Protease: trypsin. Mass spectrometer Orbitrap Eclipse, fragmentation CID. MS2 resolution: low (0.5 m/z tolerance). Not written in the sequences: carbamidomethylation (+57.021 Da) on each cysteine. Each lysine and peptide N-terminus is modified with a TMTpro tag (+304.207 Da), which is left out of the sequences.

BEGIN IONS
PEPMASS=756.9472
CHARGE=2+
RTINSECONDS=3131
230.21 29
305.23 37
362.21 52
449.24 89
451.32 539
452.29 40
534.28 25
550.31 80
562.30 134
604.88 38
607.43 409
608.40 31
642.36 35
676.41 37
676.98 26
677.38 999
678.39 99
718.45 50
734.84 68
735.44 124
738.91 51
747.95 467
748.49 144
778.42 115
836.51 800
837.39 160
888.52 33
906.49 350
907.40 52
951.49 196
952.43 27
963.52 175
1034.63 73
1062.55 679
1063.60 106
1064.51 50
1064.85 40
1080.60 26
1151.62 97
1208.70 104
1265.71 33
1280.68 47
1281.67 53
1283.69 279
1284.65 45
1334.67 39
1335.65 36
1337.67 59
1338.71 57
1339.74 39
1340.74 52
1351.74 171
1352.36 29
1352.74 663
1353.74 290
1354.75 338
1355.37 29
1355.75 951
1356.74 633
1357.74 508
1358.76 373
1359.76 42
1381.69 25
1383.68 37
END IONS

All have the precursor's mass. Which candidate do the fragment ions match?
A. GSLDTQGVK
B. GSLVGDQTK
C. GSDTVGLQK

A = GSLDTQGVK.

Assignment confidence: 99%
Ion assignments: 362.21 -> b1, 449.24 -> b2, 451.32 -> y1, 452.29 -> y1+i, 534.28 -> a3, 550.31 -> y2, 562.30 -> b3, 607.43 -> y3, 608.40 -> y3+i, 677.38 -> b4, 678.39 -> b4+i, 718.45 -> y4-NH3, 735.44 -> y4, 747.95 -> p-H2O^2, 778.42 -> b5, 836.51 -> y5, 837.39 -> y5+i, 888.52 -> b6-H2O, 906.49 -> b6, 907.40 -> b6+i, 951.49 -> y6, 952.43 -> y6+i, 963.52 -> b7, 1034.63 -> a8, 1062.55 -> b8, 1063.60 -> b8+i, 1151.62 -> y8